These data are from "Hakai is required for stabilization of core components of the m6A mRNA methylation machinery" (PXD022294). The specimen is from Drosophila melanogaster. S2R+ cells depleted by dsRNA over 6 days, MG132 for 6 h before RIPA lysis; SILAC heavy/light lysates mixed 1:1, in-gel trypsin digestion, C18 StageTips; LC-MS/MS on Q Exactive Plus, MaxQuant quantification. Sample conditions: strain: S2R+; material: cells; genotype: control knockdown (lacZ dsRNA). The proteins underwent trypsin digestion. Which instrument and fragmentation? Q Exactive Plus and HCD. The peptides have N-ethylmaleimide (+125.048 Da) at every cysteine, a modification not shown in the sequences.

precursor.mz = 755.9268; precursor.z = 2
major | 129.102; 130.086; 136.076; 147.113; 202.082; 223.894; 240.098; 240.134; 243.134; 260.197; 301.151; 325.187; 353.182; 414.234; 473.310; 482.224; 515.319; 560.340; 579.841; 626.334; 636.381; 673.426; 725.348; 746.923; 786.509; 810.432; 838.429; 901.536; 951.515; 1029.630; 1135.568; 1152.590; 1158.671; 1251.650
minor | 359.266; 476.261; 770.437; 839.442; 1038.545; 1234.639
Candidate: [Gln->pyro-Glu]-QQLEKDLISNVLK [firm, 99%]
Modifications: cyclisation to pyroglutamate on the N-terminus
Precursor error: -0.8 ppm
Explained intensity: 95%
Bond coverage: 11 of 12
Stretches of unproven order: Q1-Q2
Assigned peaks:
  129.102 y1-H2O
  130.086 y1-NH3
  147.113 y1
  202.082 int SN
  240.098 b2
  243.134 int LE
  260.197 y2
  301.151 int SNV
  325.187 a3
  353.182 b3
  359.266 y3
  414.234 int ISNV
  473.310 y4
  476.261 b8²⁺
  482.224 b4
  515.319 y9²⁺
  560.340 y5
  579.841 y10²⁺
  626.334 b11²⁺
  636.381 y11²⁺
  673.426 y6
  725.348 b6
  746.923 prec-H2O²⁺
  786.509 y7
  810.432 a7
  838.429 b7
  901.536 y8
  951.515 b8
  1029.630 y9
  1038.545 b9
  1135.568 b10-NH3
  1152.590 b10
  1158.671 y10
  1234.639 b11-NH3
  1251.650 b11